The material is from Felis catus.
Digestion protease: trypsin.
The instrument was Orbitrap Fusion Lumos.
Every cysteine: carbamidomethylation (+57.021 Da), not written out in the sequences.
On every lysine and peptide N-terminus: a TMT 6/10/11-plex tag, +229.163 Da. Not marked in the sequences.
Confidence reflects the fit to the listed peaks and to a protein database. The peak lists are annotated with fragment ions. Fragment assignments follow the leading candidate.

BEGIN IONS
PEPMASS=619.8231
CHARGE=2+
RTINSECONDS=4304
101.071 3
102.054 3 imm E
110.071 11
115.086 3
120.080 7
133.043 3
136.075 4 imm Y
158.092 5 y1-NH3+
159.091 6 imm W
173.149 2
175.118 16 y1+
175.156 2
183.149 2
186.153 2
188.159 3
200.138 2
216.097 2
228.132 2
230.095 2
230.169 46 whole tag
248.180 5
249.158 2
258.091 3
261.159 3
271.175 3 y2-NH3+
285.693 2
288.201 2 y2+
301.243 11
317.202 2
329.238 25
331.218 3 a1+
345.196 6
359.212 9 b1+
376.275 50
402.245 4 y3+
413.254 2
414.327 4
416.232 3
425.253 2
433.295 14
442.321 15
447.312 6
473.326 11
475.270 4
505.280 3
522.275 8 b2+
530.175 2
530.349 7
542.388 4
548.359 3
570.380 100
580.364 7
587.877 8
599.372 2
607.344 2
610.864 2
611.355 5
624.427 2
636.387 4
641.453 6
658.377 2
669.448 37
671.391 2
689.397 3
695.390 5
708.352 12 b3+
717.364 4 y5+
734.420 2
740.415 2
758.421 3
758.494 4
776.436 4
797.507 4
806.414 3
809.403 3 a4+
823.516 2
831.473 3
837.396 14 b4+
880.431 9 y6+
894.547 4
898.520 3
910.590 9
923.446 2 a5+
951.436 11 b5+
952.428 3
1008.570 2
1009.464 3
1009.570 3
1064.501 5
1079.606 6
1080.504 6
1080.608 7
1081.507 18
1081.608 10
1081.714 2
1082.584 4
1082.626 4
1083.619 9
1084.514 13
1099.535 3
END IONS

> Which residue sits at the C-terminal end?
Arginine (R)

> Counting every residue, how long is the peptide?
Length: 7 residues.

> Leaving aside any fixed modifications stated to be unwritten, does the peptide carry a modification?
No, none to report.

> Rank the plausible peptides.
- EYWENLR: 99%
Further peaks fit a co-eluting peptide: VIQVPPK (2+, m/z 619.91): 376.275: y1+ | 442.321: b2+ | 473.326: y2+ | 570.380: b3+ | 669.448: b4+ | 797.507: y5+ | 910.590: y6+